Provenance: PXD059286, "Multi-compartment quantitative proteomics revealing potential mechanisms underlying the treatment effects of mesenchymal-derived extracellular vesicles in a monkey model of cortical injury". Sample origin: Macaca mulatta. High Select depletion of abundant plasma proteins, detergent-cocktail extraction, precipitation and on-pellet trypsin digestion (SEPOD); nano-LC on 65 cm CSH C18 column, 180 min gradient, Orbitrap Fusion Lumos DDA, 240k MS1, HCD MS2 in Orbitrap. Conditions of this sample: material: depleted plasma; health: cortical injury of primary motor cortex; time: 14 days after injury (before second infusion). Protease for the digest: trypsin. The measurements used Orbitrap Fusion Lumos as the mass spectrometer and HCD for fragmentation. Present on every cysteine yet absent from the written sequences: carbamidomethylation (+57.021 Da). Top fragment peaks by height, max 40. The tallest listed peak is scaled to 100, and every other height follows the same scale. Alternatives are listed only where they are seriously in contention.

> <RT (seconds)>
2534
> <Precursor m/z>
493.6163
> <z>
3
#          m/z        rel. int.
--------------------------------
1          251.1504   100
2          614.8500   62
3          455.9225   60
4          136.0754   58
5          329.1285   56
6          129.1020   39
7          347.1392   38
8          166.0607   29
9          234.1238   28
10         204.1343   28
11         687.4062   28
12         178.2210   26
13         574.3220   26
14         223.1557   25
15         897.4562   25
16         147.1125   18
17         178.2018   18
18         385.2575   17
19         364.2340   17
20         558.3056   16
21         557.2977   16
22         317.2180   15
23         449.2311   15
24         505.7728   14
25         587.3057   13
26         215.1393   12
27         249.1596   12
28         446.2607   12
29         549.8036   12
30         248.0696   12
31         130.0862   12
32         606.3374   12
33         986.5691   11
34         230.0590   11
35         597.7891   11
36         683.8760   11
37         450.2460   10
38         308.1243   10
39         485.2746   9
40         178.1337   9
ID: LHLEGNKLQELGK (99%)
Mods: none
Elemental formula: C65H111N19O20
Precursor mass error: +1.2 ppm
Annotation: 147.1125: y1, 204.1343: y2, 317.2180: y3, 446.2607: y4, 574.3220: y5, 687.4062: y6, 986.5691: y9, 558.3056: y10++, 614.8500: y11++, 455.9225: y12+++, 251.1504: b2, 364.2340: b3, 129.1020: y1-H2O, 130.0862: y1-NH3, 557.2977: y5-NH3, 485.2746: y9-NH3++, 606.3374: y11-NH3++, 223.1557: a2